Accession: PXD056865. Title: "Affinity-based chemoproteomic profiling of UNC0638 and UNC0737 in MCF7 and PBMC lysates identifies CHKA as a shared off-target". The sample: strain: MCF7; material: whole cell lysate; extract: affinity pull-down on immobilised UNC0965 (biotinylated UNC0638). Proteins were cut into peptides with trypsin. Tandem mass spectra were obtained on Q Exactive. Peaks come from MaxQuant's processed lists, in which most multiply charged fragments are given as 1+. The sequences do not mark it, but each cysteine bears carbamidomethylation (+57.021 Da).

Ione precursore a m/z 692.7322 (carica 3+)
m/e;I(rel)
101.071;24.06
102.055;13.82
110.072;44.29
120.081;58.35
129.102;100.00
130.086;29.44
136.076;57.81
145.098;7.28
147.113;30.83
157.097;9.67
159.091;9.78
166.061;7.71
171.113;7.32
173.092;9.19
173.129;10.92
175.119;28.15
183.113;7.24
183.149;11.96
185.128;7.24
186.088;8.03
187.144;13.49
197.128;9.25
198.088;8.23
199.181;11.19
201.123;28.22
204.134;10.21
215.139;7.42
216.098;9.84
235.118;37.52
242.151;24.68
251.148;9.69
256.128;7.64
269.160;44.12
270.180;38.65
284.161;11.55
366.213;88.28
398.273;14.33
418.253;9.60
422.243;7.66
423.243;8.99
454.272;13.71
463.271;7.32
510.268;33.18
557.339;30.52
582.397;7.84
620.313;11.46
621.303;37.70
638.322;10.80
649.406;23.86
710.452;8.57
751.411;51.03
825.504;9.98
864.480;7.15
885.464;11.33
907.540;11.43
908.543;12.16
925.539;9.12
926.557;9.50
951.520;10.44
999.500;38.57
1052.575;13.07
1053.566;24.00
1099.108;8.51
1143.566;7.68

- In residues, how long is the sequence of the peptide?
  Peptide length = 20 residues.

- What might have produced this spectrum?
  {"KVAVALQNTVTSLLQGSPHL": "99%"}

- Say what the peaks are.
  269.160 = y2, 366.213 = y3, 510.268 = y5, 638.322 = y6, 751.411 = y7, 864.480 = y8, 951.520 = y9, 1052.575 = y10, 398.273 = b4, 582.397 = b6, 710.452 = b7, 925.539 = b9, 463.271 = b9^2, 251.148 = y2-18, 620.313 = y6-18, 621.303 = y6-17, 907.540 = b9-18, 454.272 = b9-18^2, 242.151 = int. AVA, 270.180 = int. VAV, 101.071 = Imm-Q, 110.072 = Imm-H, 908.543 = b9-18 iso1

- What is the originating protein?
  Putative transcription factor Ovo-like 1 (OVOL1, O14753), residues 248 to 267.

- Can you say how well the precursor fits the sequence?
  m/z (calc) = 692.7319; error = +0.4 ppm.

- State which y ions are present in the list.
  y2, y3, y5, y6, y7, y8, y9 and y10.